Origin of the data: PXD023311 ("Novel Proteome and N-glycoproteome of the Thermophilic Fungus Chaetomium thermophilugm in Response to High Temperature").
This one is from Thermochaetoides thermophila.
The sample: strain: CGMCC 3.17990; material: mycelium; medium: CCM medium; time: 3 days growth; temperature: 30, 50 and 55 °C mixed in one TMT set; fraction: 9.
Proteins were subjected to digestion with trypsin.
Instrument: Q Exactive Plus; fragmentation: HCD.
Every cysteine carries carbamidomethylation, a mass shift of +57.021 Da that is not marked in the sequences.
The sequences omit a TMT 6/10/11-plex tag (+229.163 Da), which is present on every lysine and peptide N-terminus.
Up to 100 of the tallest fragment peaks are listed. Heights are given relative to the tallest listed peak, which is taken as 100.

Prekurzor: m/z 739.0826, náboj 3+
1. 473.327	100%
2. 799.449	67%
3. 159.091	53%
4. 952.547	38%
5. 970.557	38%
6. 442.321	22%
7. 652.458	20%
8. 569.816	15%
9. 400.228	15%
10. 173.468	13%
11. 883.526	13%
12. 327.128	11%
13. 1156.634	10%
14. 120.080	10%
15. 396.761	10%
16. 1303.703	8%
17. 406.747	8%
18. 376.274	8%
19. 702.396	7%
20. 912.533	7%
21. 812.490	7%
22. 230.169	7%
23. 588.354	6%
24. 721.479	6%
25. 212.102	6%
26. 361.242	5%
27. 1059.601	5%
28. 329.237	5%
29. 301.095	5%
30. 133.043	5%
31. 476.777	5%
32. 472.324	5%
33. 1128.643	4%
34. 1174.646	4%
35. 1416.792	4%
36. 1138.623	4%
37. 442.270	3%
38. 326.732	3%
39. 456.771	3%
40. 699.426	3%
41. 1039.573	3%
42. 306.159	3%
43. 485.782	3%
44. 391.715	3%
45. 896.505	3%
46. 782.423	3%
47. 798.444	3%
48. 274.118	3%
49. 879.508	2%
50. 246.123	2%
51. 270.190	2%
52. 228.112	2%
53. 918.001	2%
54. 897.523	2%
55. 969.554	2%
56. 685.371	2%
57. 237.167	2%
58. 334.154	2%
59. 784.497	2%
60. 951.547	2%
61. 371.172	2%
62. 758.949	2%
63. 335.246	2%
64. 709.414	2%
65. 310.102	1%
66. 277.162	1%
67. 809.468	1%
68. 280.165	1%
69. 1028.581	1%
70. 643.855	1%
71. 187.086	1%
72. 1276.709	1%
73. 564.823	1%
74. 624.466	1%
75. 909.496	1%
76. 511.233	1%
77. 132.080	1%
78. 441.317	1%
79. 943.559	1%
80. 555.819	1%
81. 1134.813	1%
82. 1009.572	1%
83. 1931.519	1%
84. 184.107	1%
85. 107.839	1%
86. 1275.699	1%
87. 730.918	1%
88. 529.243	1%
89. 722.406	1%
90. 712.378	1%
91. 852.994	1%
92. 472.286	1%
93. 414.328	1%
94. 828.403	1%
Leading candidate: VIPLCASWFLPNDPK, near certain, 99%
Modified residues: only the fixed ones
Theoretical neutral mass: 2214.2277 Da
Bond coverage: 13 of 14
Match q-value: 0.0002
Source protein: Thiosulfate sulfurtransferase-like protein (CTHT_0048050, G0SAW7)
Location: 73-87
Observed mass: 2214.226 Da
Interpreted peaks: 376.274: y1 | 473.327: y2 | 237.167: y2^2 | 588.354: y3 | 702.396: y4 | 799.449: y5 | 400.228: y5^2 | 912.533: y6 | 456.771: y6^2 | 1059.601: y7 | 329.237: b1 | 442.321: b2 | 652.458: b4 | 812.490: b5 | 883.526: b6 | 970.557: b7 | 1156.634: b8 | 1303.703: b9 | 1416.792: b10 | 685.371: y4-NH3 | 782.423: y5-NH3 | 391.715: y5-NH3^2 | 952.547: b7-H2O | 1138.623: b8-H2O | 414.328: a2 | 624.466: a4 | 784.497: a5 | 1128.643: a8 | 184.107: internal-PN-CO | 212.102: internal-PN | 246.123: internal-SW-CO | 274.118: internal-SW | 306.159: internal-WF-CO | 327.128: internal-PND | 334.154: internal-WF | 371.172: internal-PLC | 529.243: internal-PLCAS | 120.080: immonium F | 133.043: immonium C(cam) | 159.091: immonium W | 230.169: tag ion